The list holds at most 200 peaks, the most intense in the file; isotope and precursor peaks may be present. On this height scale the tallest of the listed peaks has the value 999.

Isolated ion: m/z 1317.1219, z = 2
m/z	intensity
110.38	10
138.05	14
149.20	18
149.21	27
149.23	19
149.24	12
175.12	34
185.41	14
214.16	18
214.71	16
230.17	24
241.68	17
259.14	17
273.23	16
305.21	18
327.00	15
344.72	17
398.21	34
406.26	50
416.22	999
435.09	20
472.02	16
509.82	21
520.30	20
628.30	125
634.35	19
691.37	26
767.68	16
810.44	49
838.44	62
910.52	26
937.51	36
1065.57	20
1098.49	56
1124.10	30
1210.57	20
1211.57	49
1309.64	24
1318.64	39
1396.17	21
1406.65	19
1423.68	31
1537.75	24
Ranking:
#1 (tmtpro)-TNNGFVQNEDIPEQDPDPGSR	99%
Mods: a TMTpro tag on the N-terminus; Monoisotopic mass: 2632.2326 Da; Cleavages seen: 11 of 20; Observed mass: 2632.229 Da; Residues whose order the peaks leave open: N8-D10, I11-D15, P16-D17, P18-S20
Annotation:
175.12: y_1
305.21: tag ion
398.21: y_4-H2O
406.26: b_1
416.22: y_4
520.30: b_2
628.30: y_6
634.35: b_3
691.37: b_4
810.44: a_5
838.44: b_5
937.51: b_6
1065.57: b_7
1210.57: y_11
1406.65: b_10-NH3
1423.68: b_10

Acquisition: Origin (species): Mus musculus. Sample details: strain: C57BL/6J; genotype: wild type; mixed in run: ages 6, 15, 24 and 30 months. Proteins were proteolysed with trypsin. The spectra were recorded on Orbitrap Fusion Lumos.